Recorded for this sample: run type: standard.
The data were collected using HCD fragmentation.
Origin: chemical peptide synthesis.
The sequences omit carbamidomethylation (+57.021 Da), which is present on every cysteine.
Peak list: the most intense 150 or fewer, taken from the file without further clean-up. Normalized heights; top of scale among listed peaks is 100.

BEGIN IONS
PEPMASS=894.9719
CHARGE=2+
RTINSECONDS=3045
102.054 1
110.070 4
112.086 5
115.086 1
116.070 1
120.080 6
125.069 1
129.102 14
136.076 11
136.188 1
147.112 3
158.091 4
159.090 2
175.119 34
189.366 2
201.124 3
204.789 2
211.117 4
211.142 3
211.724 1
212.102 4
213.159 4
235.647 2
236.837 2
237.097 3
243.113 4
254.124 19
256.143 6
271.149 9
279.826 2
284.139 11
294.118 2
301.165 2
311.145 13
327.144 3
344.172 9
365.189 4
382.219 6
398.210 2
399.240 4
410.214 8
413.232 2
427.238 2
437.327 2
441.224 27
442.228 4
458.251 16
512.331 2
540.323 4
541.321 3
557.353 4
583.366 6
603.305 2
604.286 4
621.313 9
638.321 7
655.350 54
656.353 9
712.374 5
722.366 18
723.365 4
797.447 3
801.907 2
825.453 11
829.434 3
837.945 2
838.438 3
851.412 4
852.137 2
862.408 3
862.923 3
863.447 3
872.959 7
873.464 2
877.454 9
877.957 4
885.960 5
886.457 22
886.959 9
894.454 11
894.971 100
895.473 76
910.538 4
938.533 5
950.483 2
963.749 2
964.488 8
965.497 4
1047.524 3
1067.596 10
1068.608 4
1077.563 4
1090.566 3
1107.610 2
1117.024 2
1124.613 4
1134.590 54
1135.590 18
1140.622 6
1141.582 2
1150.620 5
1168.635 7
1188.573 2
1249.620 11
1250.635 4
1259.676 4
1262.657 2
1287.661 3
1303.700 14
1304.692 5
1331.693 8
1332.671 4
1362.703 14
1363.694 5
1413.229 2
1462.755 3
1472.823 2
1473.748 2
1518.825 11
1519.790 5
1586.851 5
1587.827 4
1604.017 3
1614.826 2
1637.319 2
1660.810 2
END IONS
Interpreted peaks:
102.054: imm. E
112.086: imm. R-NH3
136.076: imm. Y
158.091: y1-NH3
159.090: imm. W
175.119: y1
213.159: internal VL
254.124: b2-NH3
256.143: internal PW-CO
271.149: b2
284.139: internal PW
311.145: b3-NH3
344.172: y2-NH3
410.214: b4-NH3
413.232: b8^2
427.238: b4
441.224: y3-NH3
442.228: y3-NH3+i
458.251: y3
512.331: a5
540.323: b5
603.305: y4-H2O
604.286: y4-NH3
621.313: y4
638.321: b6-NH3
655.350: b6
656.353: b6+i
712.374: b7
722.366: y5
723.365: y5+i
825.453: b8
829.434: y14-NH3^2
837.945: y14^2
851.412: y6
885.960: prec-H2O^2
886.457: prec-NH3^2
886.959: prec-NH3^2+i
894.971: prec^2
895.473: prec^2+i
938.533: b9
964.488: y7
965.497: y7+i
1067.596: b10
1068.608: b10+i
1077.563: y8
1134.590: y9
1135.590: y9+i
1150.620: b11-H2O
1168.635: b11
1249.620: y10
1303.700: a12
1304.692: a12+i
1331.693: b12
1362.703: y11
1614.826: b14
What it could be:
1) NRGVLDGLLETYPWR (99%)
Modified residues: none; Calculated mass: 1787.9319 Da; Bonds covered: 12 of 14; Order not fixed by the main ion series: G3-V4, P13-W14